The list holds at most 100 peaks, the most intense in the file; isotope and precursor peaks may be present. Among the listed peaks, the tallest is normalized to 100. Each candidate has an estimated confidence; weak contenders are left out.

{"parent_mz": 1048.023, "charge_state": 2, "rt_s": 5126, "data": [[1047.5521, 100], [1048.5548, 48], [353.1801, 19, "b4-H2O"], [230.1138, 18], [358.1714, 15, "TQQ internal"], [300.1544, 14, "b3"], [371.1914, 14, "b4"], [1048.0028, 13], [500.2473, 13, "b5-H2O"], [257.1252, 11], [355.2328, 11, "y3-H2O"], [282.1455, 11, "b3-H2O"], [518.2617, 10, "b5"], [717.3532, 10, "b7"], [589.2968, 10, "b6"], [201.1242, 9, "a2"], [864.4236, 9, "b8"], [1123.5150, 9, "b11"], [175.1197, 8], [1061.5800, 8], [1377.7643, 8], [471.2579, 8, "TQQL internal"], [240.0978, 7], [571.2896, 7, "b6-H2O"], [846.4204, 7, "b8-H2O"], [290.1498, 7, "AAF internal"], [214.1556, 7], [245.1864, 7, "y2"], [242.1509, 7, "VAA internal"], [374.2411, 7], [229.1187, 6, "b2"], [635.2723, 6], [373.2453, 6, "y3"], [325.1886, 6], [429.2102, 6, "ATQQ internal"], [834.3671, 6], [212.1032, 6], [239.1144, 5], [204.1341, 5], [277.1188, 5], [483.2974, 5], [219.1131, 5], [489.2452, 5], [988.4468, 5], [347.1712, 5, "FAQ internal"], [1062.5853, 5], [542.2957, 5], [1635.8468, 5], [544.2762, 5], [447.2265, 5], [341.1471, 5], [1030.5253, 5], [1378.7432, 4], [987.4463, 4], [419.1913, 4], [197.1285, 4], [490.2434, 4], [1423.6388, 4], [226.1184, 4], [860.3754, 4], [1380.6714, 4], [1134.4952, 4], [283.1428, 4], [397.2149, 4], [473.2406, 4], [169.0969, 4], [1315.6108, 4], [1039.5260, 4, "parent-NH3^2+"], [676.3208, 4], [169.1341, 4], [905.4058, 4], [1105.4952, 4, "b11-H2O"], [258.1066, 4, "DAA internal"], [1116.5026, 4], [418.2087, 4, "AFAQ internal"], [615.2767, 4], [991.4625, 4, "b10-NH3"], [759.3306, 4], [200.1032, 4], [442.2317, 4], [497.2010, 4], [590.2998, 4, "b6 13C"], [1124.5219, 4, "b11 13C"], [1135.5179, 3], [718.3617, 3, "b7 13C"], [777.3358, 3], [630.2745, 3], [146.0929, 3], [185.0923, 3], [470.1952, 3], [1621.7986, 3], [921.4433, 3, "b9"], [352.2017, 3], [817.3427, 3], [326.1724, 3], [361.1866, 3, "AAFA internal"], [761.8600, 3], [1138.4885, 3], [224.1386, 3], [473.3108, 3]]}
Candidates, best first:
1. EVAAFAQFGSDLDAATQQLL, probability 0.99
PTMs: none
Molecular formula: C93H143N23O32
Calculated monoisotopic mass: 2094.0269 Da
Explained intensity: 35%
Protein: ATP synthase F(1) complex subunit alpha, mitochondrial (ATP5F1A, P19483)
Organism: Bos taurus
Precursor neutral mass: 2094.031 Da
Specificity: one end was not made by the enzyme

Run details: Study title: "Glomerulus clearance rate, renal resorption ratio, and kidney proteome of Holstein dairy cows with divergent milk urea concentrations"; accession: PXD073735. Sampled organism(s): Bos taurus. Cleaved with trypsin. Mass spectrometer used: Q Exactive HF.